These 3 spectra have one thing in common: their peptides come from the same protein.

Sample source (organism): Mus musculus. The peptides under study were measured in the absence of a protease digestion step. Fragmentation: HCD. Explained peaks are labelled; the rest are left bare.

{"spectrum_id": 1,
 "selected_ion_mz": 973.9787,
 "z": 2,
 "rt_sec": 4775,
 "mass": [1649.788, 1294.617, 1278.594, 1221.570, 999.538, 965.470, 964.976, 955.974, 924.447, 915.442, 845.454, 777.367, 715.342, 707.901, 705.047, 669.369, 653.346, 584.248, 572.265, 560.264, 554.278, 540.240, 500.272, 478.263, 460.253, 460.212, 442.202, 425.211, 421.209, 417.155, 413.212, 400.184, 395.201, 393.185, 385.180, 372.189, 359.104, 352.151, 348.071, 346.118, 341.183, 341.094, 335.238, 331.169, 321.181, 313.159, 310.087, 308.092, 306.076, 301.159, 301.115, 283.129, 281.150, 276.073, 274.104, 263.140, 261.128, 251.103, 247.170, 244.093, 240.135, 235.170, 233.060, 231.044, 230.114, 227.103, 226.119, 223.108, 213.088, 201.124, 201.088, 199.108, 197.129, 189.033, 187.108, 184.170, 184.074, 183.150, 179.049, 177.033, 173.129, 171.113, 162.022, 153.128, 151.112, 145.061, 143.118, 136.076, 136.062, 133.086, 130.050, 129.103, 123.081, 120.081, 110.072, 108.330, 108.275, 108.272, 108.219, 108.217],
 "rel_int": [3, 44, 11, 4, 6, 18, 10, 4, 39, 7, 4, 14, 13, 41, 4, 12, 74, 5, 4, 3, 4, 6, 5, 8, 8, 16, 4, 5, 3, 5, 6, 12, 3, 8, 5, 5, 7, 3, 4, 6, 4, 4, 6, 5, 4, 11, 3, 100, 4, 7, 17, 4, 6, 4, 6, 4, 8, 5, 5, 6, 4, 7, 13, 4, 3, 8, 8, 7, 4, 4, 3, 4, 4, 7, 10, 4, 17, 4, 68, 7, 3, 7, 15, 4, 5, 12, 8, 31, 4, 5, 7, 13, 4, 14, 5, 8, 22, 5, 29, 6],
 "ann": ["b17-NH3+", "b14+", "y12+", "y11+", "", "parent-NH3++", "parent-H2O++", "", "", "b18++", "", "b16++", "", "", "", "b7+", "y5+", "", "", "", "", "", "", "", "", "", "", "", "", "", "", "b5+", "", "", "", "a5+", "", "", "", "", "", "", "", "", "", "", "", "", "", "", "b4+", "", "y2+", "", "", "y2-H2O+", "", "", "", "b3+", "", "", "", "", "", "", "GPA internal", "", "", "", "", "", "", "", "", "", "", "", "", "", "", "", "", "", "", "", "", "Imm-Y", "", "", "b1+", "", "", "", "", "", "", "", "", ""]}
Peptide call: (ac)-SGGGVIRGPAGNNDCRIYV
Posterior probability: 99%

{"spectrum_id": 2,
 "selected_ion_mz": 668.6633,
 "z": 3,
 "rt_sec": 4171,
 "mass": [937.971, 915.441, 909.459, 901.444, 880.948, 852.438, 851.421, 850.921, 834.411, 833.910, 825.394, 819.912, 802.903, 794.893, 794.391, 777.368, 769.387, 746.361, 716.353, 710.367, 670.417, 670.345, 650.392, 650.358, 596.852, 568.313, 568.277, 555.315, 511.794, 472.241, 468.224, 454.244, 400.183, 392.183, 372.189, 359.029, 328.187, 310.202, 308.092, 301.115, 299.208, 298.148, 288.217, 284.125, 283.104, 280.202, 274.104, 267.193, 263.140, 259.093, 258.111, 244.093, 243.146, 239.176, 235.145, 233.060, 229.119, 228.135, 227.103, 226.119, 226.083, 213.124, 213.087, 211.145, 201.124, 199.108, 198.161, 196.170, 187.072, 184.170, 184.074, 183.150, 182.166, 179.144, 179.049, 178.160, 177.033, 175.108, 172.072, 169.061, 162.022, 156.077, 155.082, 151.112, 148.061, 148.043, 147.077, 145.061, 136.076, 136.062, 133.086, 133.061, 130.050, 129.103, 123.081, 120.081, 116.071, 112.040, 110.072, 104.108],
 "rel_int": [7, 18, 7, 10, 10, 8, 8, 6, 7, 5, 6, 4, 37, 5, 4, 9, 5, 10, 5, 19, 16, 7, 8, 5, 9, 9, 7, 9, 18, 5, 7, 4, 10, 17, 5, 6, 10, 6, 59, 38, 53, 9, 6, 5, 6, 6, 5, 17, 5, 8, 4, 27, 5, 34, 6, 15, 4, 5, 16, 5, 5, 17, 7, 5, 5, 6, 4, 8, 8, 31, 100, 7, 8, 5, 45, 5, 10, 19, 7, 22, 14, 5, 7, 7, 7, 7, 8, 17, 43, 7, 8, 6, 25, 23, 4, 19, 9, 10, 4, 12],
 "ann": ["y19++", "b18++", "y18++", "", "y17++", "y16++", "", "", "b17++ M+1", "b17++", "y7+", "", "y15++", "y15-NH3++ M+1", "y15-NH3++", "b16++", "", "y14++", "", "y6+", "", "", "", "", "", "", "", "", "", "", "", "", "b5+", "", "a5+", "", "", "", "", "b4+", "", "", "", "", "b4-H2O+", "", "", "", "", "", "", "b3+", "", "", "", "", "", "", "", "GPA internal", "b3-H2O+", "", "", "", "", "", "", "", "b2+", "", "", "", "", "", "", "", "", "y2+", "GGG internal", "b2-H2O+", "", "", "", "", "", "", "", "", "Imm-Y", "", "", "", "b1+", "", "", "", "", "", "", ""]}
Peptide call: (ac)-SGGGVIRGPAGNNDCRIYVG
Posterior probability: 99%

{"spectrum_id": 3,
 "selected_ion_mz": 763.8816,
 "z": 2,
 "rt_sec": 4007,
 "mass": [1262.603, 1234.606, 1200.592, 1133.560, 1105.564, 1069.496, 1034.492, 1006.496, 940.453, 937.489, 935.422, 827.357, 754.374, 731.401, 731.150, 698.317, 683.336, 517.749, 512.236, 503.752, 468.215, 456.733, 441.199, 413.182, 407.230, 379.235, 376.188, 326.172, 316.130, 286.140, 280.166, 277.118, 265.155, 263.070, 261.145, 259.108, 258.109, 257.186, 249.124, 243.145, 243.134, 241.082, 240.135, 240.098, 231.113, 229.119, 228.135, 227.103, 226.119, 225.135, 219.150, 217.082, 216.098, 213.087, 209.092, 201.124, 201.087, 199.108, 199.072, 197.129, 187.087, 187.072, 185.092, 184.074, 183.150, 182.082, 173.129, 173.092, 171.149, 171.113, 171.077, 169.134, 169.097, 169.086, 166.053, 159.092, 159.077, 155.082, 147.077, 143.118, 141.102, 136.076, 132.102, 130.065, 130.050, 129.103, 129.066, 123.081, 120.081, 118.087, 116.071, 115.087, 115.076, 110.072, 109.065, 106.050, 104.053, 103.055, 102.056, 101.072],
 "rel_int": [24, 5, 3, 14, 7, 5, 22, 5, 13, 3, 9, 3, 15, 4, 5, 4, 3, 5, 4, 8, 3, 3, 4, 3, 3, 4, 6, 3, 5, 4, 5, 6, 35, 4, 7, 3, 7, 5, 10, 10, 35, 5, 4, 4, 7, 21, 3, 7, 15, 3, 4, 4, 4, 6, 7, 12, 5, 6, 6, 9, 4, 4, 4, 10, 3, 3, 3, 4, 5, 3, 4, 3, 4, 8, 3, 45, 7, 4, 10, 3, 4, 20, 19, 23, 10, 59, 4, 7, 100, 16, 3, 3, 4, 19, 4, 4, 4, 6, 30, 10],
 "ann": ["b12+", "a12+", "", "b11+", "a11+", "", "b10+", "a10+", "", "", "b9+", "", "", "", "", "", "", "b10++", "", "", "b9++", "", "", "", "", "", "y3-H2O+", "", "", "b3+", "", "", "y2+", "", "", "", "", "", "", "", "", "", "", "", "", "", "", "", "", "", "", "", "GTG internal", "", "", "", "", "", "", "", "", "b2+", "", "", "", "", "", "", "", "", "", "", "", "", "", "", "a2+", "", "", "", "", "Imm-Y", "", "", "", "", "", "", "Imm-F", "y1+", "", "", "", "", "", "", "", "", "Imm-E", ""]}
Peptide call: ADVYRDGTGVVEFV
Posterior probability: 99%

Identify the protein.
Serine/arginine-rich splicing factor 1 (Srsf1, Q6PDM2).

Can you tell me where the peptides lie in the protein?
SGGGVIRGPAGNNDCRIYV (2-20), SGGGVIRGPAGNNDCRIYVG (2-21), ADVYRDGTGVVEFV (150-163).

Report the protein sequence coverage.
Residue count: 34 covered of 248 total (14%).